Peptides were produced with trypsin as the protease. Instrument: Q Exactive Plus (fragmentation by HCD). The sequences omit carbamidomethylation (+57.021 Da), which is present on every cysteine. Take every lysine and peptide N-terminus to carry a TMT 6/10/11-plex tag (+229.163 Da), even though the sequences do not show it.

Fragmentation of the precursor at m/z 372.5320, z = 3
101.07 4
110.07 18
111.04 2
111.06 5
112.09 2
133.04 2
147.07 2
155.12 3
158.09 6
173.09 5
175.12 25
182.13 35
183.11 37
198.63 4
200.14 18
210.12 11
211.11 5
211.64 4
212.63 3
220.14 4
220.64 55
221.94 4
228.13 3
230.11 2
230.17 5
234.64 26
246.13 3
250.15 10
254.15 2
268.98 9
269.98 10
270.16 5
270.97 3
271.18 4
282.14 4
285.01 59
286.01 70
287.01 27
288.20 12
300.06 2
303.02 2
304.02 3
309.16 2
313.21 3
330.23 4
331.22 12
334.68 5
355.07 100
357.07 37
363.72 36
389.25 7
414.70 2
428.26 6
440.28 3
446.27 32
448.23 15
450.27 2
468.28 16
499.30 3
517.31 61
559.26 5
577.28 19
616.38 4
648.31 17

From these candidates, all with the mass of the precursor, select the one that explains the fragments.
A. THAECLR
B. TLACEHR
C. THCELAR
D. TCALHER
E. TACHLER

It's A: THAECLR. How many b and y ions does each candidate match? 11 for A, 2 for B, 5 for C, 2 for D and 2 for E.

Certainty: 99%
Fragment matches: 234.64 = b2(2+), 175.12 = y1, 577.28 = y4, 110.07 = imm(H), 648.31 = y5, 468.28 = b2, 448.23 = y3, 331.22 = b1, 288.20 = y2, 158.09 = y1-NH3, 559.26 = y4-H2O, 230.17 = whole tag, 334.68 = b4(2+), 270.16 = b3(2+), 271.18 = y2-NH3, 440.28 = a2, 414.70 = b5(2+), 133.04 = imm(C(cam)), 112.09 = imm(R-NH3), 450.27 = b2-H2O